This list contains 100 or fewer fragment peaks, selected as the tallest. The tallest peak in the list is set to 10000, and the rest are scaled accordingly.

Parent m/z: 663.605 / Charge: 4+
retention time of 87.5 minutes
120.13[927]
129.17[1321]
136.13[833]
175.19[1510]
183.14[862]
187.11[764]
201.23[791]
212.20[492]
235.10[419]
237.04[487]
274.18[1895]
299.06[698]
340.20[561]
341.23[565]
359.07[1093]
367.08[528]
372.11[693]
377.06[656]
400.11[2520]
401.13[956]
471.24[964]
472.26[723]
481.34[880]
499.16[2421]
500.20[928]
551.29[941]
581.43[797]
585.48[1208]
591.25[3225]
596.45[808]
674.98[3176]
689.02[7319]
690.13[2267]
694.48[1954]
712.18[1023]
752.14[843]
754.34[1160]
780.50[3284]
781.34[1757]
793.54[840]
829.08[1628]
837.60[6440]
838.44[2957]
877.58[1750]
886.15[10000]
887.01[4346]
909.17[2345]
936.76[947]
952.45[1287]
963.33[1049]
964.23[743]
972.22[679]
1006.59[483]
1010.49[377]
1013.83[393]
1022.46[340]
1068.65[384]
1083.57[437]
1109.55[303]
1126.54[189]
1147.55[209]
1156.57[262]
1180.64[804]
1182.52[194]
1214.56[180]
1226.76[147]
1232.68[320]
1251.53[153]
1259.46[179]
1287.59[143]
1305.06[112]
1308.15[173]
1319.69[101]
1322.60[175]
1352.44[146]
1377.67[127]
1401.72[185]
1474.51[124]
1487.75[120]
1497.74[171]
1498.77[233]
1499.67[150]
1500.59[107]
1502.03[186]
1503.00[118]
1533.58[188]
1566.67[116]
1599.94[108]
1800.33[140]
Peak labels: {"y1 +R": 175.19, "y2 +V": 274.18, "y11^2": 694.48, "y12^2 +D": 752.14, "y14^2 +NG": 837.60, "y15^2 +P": 886.15, "y15^3": 591.25, "y16^2 +T": 936.76, "y17^2 +A": 972.22, "b3 +FDH": 400.11, "b4 +V": 499.16, "b5 +P": 596.45, "b13": 1377.67, "b13^2": 689.02, "b21-H2O^2": 1180.64, "a2": 235.10, "a3": 372.11, "a4": 471.24, "y13^2 or b7": 780.50, "b15-H2O^2 or b21^3": 793.54, "y17-H2O^2 or y17-NH3^2": 963.33, "imm(F)": 120.13, "b3 M+1": 401.13, "b4 M+1": 500.20}
Top hit: FDHVPLATPNGDLLIRDLNFEVR - 99%
Molecular formula: C120H187N33O35
Calculated mass: 2650.3867 Da
Backbone bonds with an ion: 12 of 22
Neutral mass: 2650.391 Da
Order not shown by the fragments: F1-H3, N10-G11, L14-E21

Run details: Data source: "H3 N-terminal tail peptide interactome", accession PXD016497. The analysed material came from Xenopus laevis. Experimental condition: material: egg extract; extract: biotinylated H3.3 N-terminal tail peptide pull-down, streptavidin beads. The peptides come from proteins digested with trypsin. Data were collected with HCD fragmentation on Orbitrap Fusion. Fragments were measured at unit resolution, so match them within 0.5 m/z.